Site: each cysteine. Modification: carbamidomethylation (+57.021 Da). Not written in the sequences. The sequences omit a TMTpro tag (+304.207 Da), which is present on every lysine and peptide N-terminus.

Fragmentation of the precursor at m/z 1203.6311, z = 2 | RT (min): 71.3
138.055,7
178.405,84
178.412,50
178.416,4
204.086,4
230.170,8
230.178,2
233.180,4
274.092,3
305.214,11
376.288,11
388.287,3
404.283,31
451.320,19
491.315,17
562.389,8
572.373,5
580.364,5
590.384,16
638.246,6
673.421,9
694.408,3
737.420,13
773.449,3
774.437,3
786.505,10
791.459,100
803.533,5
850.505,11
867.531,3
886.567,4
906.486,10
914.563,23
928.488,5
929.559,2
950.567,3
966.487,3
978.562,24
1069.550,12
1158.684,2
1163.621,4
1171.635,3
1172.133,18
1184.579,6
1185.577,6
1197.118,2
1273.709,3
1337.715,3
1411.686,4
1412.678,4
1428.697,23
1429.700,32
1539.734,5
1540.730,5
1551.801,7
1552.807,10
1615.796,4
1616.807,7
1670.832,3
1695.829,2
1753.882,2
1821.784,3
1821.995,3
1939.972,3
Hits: {"VSVM[Oxidation]LQPFDYDPNEK": "near certain, 99%"}
Precursor error: +1.8 ppm
Stretches of unproven order: P7-F8
Fragment assignments:
305.214 whole tag
376.288 a1
404.283 b1
451.320 y1
491.315 b2
562.389 a3
572.373 b3-H2O
580.364 y2
590.384 b3
638.246 internal PFDYD
673.421 b4-CH4SO
694.408 y3
737.420 b4
773.449 y4-H2O
774.437 y4-NH3
786.505 b5-CH4SO
791.459 y4
850.505 b5
906.486 y5
914.563 b6-CH4SO
950.567 a6
978.562 b6
1069.550 y6
1158.684 b8-CH4SO
1171.635 p-CH4SO 2+
1184.579 y7
1185.577 y7 M+1
1273.709 b9-CH4SO
1337.715 b9
1428.697 y9
1429.700 y9 M+1
1539.734 y10-NH3
1540.730 y10-NH3 M+1
1551.801 b11-CH4SO
1552.807 b11-CH4SO M+1
1615.796 b11
1616.807 b11 M+1
1695.829 b12-NH3

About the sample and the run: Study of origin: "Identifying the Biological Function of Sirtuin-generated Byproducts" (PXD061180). The sample was taken from Homo sapiens. The sample: strain: HCT116; material: cell lysate; extract: soluble fraction after 48-58 °C heat gradient; multiplexed treatments: water control, O-acetyl-ADP-ribose, ADP-ribose, nicotinamide, NAD, AMP (1 mM each). Proteolysis: trypsin. Mass spectrometer: Orbitrap Fusion Lumos. Fragmentation method: HCD.